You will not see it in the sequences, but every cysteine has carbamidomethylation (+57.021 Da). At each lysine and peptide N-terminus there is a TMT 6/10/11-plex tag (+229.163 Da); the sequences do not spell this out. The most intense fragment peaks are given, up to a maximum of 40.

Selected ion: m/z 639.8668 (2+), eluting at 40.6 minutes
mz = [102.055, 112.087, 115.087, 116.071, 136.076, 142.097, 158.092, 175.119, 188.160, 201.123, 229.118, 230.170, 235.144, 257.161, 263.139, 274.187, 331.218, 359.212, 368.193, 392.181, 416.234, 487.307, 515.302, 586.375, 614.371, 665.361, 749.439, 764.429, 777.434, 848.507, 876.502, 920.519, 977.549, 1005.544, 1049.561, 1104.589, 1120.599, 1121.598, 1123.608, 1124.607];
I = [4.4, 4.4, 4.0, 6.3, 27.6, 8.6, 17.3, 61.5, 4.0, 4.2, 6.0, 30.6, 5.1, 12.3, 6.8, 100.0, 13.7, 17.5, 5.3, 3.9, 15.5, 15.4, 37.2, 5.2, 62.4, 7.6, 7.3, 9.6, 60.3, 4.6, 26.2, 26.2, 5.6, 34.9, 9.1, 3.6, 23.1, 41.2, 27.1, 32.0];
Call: EGVVYVEVR
Match probability: 99%
Other contenders: none close
PTMs: only the fixed ones
Molecular formula: C55[13C]4H96N13[15N]O17
Monoisotopic mass: 1277.7182 Da
Cleavages seen: 8 of 8
Protein match: Adenosine deaminase (Ada, Q920P6)
Protein positions: 93-101
Taxon: Rattus norvegicus
Observed mass: 1277.719 Da
Order not fixed by the main ion series: none
Identified fragments: 102.055: Imm-E | 112.087: Imm-R-NH3 | 136.076: Imm-Y | 158.092: y1-NH3 | 175.119: y1 | 201.123: internal VE-CO | 229.118: internal VE | 230.170: whole tag | 235.144: internal VY-CO | 257.161: y2-NH3 | 263.139: internal VY | 274.187: y2 | 331.218: a1 | 359.212: b1 | 392.181: internal YVE | 416.234: b2 | 487.307: a3 | 515.302: b3 | 586.375: a4 | 614.371: b4 | 665.361: y5 | 749.439: a5 | 764.429: y6 | 777.434: b5 | 848.507: a6 | 876.502: b6 | 920.519: y8 | 977.549: a7 | 1005.544: b7

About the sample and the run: Sample source (organism): Rattus norvegicus. The protease used was trypsin. Instrument: Q Exactive; fragmentation: HCD.